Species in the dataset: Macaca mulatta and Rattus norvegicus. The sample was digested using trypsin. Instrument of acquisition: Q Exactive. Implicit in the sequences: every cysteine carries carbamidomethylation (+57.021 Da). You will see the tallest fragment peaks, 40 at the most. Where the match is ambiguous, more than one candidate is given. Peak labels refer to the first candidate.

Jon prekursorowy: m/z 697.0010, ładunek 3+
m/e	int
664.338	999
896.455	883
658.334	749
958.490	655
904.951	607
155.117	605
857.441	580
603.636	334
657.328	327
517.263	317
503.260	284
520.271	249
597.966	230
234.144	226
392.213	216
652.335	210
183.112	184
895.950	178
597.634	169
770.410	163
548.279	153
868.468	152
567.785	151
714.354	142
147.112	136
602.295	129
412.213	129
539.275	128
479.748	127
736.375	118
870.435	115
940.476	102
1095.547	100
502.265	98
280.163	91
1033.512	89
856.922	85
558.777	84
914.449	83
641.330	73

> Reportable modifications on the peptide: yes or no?
Yes. The peptide carries the following: phosphorylation on S1.

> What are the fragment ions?
y1 147.11
y2 234.14
y4 392.21
y5 520.27
y6 657.33
y7 770.41
y8 857.44
y9 958.49
y9 2+ 479.75
y10 1095.55
y10 2+ 548.28
y16 2+ 904.95
y16 3+ 603.64
y17 3+ 641.33
y9-H2O 940.48
y10-H2O 2+ 539.28
y16-H2O 2+ 895.95
b2-H3PO4 183.11
b3-H3PO4 280.16
b6-H3PO4 652.34
b8-H3PO4 896.46
b9-H3PO4 1033.51
b9-H3PO4 2+ 517.26
b10-H3PO4 2+ 567.79
b13-H3PO4 2+ 736.38
precursor-H3PO4 3+ 664.34
internal PDRTPF 714.35

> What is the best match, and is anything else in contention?
S[+79.9663]LPDRTPFHTSLHQGTSK, 98%